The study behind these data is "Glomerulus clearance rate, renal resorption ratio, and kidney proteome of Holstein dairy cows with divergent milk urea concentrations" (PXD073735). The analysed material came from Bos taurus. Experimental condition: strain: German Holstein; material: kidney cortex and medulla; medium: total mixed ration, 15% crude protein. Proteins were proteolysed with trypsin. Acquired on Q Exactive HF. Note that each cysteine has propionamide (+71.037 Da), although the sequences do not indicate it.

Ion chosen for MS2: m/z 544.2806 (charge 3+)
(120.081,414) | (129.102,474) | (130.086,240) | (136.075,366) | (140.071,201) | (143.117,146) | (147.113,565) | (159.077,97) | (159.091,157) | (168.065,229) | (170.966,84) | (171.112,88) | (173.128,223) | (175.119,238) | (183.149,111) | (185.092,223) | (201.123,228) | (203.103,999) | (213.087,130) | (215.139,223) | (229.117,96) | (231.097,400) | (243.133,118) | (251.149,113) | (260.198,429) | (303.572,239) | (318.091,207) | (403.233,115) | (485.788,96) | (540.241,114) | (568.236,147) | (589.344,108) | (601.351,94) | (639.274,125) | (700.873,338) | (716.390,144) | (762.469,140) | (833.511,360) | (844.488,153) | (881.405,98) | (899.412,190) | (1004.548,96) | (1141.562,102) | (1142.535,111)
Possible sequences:
- TESDDLHAFLLEIK, good, 90%
Mods: none
Theoretical neutral mass: 1629.8250 Da
Cleavages seen: 6 of 13
Protein: Nuclear pore complex protein Nup214 (NUP214, F1MH31)
Residues: 788-801
Order not fixed by the main ion series: T1-E2, S3-L6, F9-E12
Fragment annotation: 203.103 = a2; 147.113 = y1; 129.102 = y1-H2O; 260.198 = y2; 120.081 = imm. F; 231.097 = b2; 833.511 = y7; 700.873 = y12++; 130.086 = y1-NH3; 201.123 = int(DL-CO); 215.139 = int(LE-CO); 318.091 = int(SDD); 762.469 = y6; 213.087 = b2-H2O; 243.133 = int(LE); 251.149 = int(LH); 229.117 = int(DL); 485.788 = y8++